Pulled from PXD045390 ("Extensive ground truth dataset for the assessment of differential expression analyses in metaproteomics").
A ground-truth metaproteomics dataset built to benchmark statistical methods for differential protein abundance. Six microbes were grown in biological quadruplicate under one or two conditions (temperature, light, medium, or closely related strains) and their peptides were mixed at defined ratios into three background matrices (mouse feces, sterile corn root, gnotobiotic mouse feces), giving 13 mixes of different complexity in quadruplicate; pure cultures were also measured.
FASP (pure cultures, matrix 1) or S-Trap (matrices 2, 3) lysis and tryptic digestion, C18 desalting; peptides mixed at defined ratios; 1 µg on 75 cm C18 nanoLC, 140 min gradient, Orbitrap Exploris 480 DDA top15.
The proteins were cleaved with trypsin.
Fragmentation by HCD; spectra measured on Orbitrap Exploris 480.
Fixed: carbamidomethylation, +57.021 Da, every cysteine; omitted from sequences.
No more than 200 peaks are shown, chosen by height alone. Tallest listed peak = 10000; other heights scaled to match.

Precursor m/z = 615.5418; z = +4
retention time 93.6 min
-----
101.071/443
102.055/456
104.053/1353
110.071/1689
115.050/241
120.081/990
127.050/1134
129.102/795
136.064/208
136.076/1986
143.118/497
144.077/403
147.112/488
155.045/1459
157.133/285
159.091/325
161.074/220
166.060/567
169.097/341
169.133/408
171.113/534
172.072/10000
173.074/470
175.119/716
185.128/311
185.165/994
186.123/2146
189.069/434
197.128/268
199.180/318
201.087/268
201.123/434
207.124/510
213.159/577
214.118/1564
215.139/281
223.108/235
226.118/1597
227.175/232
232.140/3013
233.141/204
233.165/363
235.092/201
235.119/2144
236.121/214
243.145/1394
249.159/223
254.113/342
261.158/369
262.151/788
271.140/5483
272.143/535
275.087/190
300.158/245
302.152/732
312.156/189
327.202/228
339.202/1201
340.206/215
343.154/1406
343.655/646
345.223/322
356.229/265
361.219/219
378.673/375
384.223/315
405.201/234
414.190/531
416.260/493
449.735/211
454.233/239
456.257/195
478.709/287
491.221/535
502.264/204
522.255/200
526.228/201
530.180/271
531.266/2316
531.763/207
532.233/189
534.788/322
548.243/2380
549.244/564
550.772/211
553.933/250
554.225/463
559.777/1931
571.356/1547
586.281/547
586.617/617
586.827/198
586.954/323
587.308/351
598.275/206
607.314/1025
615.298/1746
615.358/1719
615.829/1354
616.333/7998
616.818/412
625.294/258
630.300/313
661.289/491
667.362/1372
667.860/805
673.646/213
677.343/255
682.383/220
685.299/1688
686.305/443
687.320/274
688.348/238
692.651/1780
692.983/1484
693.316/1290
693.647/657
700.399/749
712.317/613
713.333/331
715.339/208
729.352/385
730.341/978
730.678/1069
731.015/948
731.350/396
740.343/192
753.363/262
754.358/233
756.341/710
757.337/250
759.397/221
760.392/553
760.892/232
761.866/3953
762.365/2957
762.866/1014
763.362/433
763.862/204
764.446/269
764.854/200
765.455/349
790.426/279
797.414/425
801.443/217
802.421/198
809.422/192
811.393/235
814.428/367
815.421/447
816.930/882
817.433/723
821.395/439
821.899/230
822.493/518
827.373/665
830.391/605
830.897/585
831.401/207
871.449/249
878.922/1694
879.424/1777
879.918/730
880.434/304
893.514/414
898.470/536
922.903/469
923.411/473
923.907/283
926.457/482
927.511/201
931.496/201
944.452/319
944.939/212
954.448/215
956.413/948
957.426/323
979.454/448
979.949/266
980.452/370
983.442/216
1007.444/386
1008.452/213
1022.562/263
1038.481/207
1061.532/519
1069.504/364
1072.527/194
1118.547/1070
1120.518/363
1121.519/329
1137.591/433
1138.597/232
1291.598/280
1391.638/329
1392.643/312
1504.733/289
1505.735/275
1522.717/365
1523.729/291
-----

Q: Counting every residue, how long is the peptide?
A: It contains 24 residues.

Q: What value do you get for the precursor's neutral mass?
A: It is 2458.138 Da, since (m/z − 1.00728) × 4 gives that value.

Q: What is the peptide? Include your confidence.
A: GNVLGMMPHPENLIEAAHGGSDGR (99%)

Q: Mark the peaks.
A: Imm-E (102.06), Imm-M (104.05), Imm-H (110.07), internal GG (115.05), internal LG-CO (143.12), a2 (144.08), b2-NH3 (155.05), internal GM-CO (161.07), internal LG (171.11), b2 (172.07), b2 M+1 (173.07), y1 (175.12), internal VL-CO (185.17), internal NV-CO (186.12), internal GM (189.07), internal LI-CO (199.18), internal EA (201.09), internal PH-CO (207.12), internal VL (213.16), internal NV (214.12), internal LI (227.18), y2 (232.14), internal PH (235.12), internal PH M+1 (236.12), a3 (243.15), b3-NH3 (254.11), b3 (271.14), b3 M+1 (272.14), internal LGM (302.15), internal NVL (327.20), y7++ (343.15), y7++ M+1 (343.66), a4 (356.23), y8++ (378.67), b4 (384.22), y9++ (414.19), y10++ (478.71), y5 (491.22), y6 (548.24), y6 M+1 (549.24), y16+++ (553.93), y17+++ (586.28), y17+++ M+1 (586.62), y17+++ M+2 (586.95), y19+++ (673.65), y7 (685.30), y7 M+1 (686.31), b13-NH3++ (687.32), y20+++ (692.65), y20+++ M+1 (692.98), y20+++ M+2 (693.32), y20+++ M+3 (693.65), y14++ (713.33), y21+++ (730.34), y21+++ M+1 (730.68), y21+++ M+2 (731.02), y21+++ M+3 (731.35), y15-NH3++ (753.36), y8 (756.34), y15++ (761.87), y15++ M+1 (762.37), y15++ M+2 (762.87), y15++ M+3 (763.36), y16-H2O++ (821.40), y16-H2O++ M+1 (821.90), y9 (827.37), y16++ (830.39), y16++ M+1 (830.90), y16++ M+2 (831.40), y17++ (878.92), y17++ M+1 (879.42), y17++ M+2 (879.92), y18++ (944.45), y10 (956.41), y20++ (1038.48), y11 (1069.50), y15-H2O (1504.73), y15-H2O M+1 (1505.74), y15 (1522.72), y15 M+1 (1523.73)

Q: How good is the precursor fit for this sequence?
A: Error in ppm: -4.1 (calculated m/z 615.5443).

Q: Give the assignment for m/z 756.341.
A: That's y8 at m/z 756.341, in other words the last 8 residues (AHGGSDGR), charge 1+.

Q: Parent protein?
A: Phosphoribosylformylglycinamidine synthase subunit PurQ (purQ, Q1MG27, Rhizobium johnstonii), residues 188 to 211 (other genes whose proteins hold it: 1).